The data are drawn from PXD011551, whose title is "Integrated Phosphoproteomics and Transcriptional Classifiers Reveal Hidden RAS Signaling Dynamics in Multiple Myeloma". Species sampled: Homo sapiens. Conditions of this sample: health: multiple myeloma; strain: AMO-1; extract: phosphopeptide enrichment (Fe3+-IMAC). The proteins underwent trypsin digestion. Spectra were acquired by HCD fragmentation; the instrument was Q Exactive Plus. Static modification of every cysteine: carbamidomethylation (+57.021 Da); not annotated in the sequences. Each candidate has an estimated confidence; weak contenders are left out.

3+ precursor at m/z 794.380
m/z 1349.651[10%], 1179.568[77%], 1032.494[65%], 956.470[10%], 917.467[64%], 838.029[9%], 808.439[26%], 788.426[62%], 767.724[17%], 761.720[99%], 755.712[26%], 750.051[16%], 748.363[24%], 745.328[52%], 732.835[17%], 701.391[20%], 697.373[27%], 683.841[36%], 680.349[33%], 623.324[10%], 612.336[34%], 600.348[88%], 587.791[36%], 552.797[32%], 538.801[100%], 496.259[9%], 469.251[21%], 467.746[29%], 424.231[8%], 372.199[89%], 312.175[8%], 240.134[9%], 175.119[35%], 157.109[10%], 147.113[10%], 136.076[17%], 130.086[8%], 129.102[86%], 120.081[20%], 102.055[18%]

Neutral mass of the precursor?
From (m/z − 1.00728) × 3 we get 2380.118 Da.

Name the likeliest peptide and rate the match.
RTNPPGGKGS(ph)GIFDESTPVQTR - confident, 99%

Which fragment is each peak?
102.06 -> immonium E; 120.08 -> immonium F; 157.11 -> y1-H2O; 175.12 -> y1; 372.20 -> b3; 424.23 -> b9-H2O^2+; 467.75 -> b10-H3PO4^2+; 469.25 -> b4; 496.26 -> b11-H3PO4^2+; 552.80 -> b12-H3PO4^2+; 600.35 -> y5; 623.32 -> b6; 680.35 -> b7; 683.84 -> b14-H3PO4^2+; 701.39 -> y6; 732.84 -> b14^2+; 748.36 -> b15-H3PO4^2+; 761.72 -> parent-H3PO4^3+; 788.43 -> y7; 808.44 -> b8; 917.47 -> y8; 1032.49 -> y9; 1179.57 -> y10

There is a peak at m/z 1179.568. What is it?
That peak, m/z 1179.568, is y10: the last 10 residues (FDESTPVQTR), charge 1+.

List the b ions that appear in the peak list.
b3, b4, b6, b7, b8 and b14.

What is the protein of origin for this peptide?
Jupiter microtubule associated homolog 2 (JPT2, Q9H910), residues 60 to 81.